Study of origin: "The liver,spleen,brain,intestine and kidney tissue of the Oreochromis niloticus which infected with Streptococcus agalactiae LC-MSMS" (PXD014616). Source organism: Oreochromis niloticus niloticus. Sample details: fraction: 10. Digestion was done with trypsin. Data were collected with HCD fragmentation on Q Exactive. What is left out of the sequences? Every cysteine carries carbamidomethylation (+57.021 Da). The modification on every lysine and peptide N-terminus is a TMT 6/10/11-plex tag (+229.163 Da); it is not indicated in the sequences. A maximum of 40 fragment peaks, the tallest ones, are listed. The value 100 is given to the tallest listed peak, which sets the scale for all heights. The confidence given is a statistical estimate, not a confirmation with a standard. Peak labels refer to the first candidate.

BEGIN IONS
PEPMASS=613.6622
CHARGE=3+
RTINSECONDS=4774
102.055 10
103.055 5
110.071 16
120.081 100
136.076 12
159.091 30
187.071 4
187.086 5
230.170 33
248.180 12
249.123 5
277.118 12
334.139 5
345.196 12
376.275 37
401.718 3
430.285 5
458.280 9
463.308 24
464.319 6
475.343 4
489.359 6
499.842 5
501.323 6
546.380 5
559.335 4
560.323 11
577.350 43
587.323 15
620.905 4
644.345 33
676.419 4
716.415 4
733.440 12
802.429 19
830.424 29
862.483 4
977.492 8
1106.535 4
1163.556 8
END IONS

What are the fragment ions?
376.28 → y(1)
463.31 → y(2)
577.35 → y(3)
676.42 → y(4)
733.44 → y(5)
862.48 → y(6)
345.20 → b(1)
458.28 → b(2)
587.32 → b(3)
644.35 → b(4)
830.42 → b(5)
977.49 → b(6)
1106.54 → b(7)
1163.56 → b(8)
560.32 → y(3)-NH3
716.42 → y(5)-NH3
430.29 → a(2)
802.43 → a(5)
187.07 → internal EG
249.12 → internal FE-CO
277.12 → internal FE
334.14 → internal FEG
102.06 → imm(E)
120.08 → imm(F)
159.09 → imm(W)
230.17 → whole tag

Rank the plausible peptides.
* DIEGWFEGVNSK	very high